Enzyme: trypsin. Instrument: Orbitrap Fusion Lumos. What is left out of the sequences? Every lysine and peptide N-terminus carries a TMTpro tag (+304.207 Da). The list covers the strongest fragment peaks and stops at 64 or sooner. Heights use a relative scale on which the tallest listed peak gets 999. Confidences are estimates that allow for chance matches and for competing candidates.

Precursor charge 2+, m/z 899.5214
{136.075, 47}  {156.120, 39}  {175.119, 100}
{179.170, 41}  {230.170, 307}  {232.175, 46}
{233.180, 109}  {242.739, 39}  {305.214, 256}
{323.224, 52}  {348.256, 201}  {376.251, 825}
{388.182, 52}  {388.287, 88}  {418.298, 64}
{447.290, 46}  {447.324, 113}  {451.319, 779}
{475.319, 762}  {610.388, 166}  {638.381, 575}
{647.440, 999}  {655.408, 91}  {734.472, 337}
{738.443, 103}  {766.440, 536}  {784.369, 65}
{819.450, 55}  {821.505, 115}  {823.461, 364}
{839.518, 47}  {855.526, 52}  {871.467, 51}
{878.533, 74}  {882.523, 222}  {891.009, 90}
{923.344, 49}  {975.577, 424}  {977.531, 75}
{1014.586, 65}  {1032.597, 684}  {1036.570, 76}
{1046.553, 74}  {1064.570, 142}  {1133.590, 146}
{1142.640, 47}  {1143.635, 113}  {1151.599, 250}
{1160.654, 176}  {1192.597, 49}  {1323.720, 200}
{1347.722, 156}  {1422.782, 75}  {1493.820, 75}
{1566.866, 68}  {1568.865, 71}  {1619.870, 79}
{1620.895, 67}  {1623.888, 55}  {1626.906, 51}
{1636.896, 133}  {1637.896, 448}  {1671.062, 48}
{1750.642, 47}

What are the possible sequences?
{"AVYQGPGSSPVK": "99%"}

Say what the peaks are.
647.440 y3 | 376.251 b1 | 451.319 y1 | 475.319 b2 | 1032.597 y8 | 638.381 b3 | 766.440 b4 | 975.577 y7 | 823.461 b5 | 734.472 y4 | 305.214 whole tag | 1151.599 b9 | 348.256 a1 | 1323.720 y10 | 1160.654 y9 | 610.388 a3 | 1347.722 b11 | 1133.590 b9-H2O | 1064.570 b8 | 821.505 y5 | 447.324 a2 | 1143.635 y9-NH3 | 738.443 a4 | 891.009 precursor-NH3(2+) | 1036.570 a8 | 977.531 b7 | 1422.782 y11 | 1046.553 b8-H2O | 878.533 y6 | 1014.586 y8-H2O | 136.075 immonium Y | 1142.640 y9-H2O

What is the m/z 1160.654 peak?
The peak at m/z 1160.654 comes from y9, that is, the last 9 residues (QGPGSSPVK), charge 1+.

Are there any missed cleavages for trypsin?
Missed sites: 0.

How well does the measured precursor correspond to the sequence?
Error in ppm: 0.0 (calculated m/z 899.5214).